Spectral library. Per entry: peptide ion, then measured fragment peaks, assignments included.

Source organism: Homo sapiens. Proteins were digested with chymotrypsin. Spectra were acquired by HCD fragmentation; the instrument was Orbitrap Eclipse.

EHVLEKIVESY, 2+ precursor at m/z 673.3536
120.081 | 19
129.102 | 27
136.075 | 27 Imm-Y
165.055 | 14
166.086 | 15
181.574 | 25
182.081 | 49 y1
221.102 | 31
226.119 | 23
229.155 | 14
240.135 | 15
249.098 | 75 b2-H2O
267.108 | 100 b2
269.114 | 33 y2
319.139 | 24
348.167 | 28 b3-H2O
366.178 | 65 b3
431.197 | 30
470.296 | 21 internal-VLEK
479.261 | 14 b4
518.749 | 18
579.215 | 36
583.381 | 22
608.305 | 23 b5
609.225 | 41
729.305 | 15
800.332 | 18
802.402 | 26
831.477 | 26 b7-H2O
849.477 | 15 b7
915.369 | 17
944.476 | 18
945.484 | 18
948.543 | 18 b8
980.528 | 35 y8
1030.391 | 17
1079.588 | 30 y9
1080.606 | 16
1117.427 | 19
1174.443 | 44
Conf.: 99%

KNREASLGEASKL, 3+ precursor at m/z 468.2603
120.080 | 32
129.102 | 100
131.081 | 8
132.101 | 10 y1
136.075 | 14
156.077 | 14
157.134 | 7
173.092 | 16
181.554 | 8
181.573 | 11
198.123 | 9
216.134 | 21
233.166 | 12
240.134 | 8
251.150 | 10
260.197 | 21 y2
270.144 | 9
321.175 | 9
367.198 | 11
386.227 | 19
418.268 | 12 y4
429.577 | 24
430.568 | 8
461.915 | 11
462.245 | 12
462.584 | 19 prec-NH3 3+
479.266 | 8
484.749 | 9 b9-NH3 2+
493.256 | 19 b9 2+
528.776 | 17 b10 2+
536.223 | 8
572.292 | 8 b11 2+
575.333 | 11
604.329 | 21 y6
609.844 | 9
637.835 | 12 y12 2+
638.818 | 12
668.347 | 13 b6-H2O
669.335 | 9 b6-NH3
985.514 | 9 b9
Conf.: 99%

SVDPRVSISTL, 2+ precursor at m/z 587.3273
120.081 | 10
129.102 | 7
132.102 | 22 y1
159.113 | 95 a2
166.086 | 10
187.108 | 24 b2
187.144 | 7
188.071 | 8
189.087 | 15 internal-ST
205.097 | 8
215.139 | 10 y2-H2O
233.150 | 38 y2
243.134 | 8
262.119 | 9
284.161 | 19
302.135 | 15 b3
302.172 | 8 y3-H2O
318.146 | 7
418.753 | 9
440.260 | 8 internal-PRVS
525.352 | 12
546.721 | 9
547.223 | 35
553.347 | 25 internal-PRVSI
622.367 | 18
640.379 | 32 internal-PRVSIS
723.412 | 15
737.395 | 7
741.409 | 26
826.479 | 10 a8
827.472 | 9
836.496 | 19
854.476 | 38 b8
872.520 | 100 y8
923.493 | 19 b9-H2O
941.505 | 35 b9
968.516 | 9
987.545 | 27 y9
1024.541 | 10 b10-H2O
1042.552 | 19 b10
Conf.: 99%